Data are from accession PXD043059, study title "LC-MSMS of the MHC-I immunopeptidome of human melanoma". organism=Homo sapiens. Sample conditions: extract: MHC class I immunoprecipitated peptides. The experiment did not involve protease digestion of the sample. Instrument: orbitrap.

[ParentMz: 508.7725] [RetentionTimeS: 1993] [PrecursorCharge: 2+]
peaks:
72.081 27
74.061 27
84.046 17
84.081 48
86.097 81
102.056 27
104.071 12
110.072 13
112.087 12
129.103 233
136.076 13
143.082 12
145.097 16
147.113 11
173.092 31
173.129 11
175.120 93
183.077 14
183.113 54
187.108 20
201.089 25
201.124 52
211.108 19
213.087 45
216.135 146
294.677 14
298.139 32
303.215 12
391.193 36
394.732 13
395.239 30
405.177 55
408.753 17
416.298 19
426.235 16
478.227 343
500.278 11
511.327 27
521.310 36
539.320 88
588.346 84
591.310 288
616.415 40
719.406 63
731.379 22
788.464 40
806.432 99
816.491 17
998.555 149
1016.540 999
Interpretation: [Gln->pyro-Glu]-QVSKISSER (prob. 99%)
Mods: cyclisation to pyroglutamate on the N-terminus | Formula: C42H73N13O16 | Calculated monoisotopic mass: 1015.5298 Da | Precursor error: +0.6 ppm | Intensity explained: 67% | Backbone bonds with an ion: 6 of 8 | Source protein: Ankycorbin (RAI14, Q9P0K7) | Residues: 258-266 | Measured neutral mass: 1015.530 Da | Stretches of unproven order: Q1-V2, S7-E8
Peak assignments:
72.081,imm V
84.046,a1
84.081,imm K-NH3
86.097,imm L/I
102.056,imm E
112.087,imm R-NH3
175.120,y1
183.113,a2
211.108,b2
298.139,b3
391.193,y3
426.235,b4
478.227,y4
511.327,a5
521.310,b5-H2O
539.320,b5
591.310,y5
719.406,y6
806.432,y7
1016.540,prec